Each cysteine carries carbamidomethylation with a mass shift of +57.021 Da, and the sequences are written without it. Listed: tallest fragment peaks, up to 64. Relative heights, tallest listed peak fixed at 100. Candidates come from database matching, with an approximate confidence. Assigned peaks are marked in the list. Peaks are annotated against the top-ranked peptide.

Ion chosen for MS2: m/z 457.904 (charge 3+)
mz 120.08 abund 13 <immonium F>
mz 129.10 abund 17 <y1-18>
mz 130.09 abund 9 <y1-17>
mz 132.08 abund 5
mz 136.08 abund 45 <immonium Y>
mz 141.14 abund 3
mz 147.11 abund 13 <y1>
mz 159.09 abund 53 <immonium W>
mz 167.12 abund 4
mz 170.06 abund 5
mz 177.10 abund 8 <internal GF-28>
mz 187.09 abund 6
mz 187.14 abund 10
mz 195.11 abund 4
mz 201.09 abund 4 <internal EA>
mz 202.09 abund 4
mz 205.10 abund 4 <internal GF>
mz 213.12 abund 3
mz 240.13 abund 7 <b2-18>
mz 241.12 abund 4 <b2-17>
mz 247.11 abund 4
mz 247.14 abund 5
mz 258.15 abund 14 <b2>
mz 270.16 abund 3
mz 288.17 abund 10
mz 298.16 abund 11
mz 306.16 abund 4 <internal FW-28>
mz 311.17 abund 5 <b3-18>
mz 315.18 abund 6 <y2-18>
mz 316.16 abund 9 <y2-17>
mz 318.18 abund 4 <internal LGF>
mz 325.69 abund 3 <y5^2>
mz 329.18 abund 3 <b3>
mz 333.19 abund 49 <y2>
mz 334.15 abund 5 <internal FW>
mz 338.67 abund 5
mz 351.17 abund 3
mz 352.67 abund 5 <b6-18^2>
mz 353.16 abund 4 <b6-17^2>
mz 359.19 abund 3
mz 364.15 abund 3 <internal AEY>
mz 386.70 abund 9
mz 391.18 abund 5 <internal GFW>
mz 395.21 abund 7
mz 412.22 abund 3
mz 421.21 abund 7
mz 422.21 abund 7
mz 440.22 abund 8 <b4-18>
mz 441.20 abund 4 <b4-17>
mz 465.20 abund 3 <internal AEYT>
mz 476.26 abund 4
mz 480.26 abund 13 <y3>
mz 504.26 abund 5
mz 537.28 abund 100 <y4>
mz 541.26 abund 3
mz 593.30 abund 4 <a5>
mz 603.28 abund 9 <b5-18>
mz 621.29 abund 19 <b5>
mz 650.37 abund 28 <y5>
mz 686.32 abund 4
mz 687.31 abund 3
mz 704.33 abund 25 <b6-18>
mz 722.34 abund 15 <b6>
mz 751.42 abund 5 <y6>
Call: KEAEYTLGFWK, probability 99%
Monoisotopic mass: 1370.6871 Da | Share of listed intensity explained: 79% | Protein: Alsin (ALS2, Q96Q42) | Position in protein: 887-897 | Protein's organism: Homo sapiens | Precursor neutral mass: 1370.690 Da | Order not shown by the fragments: K1-E2, E4-Y5

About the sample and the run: Species of origin: Homo sapiens. Digestion was done with trypsin. These are HCD spectra.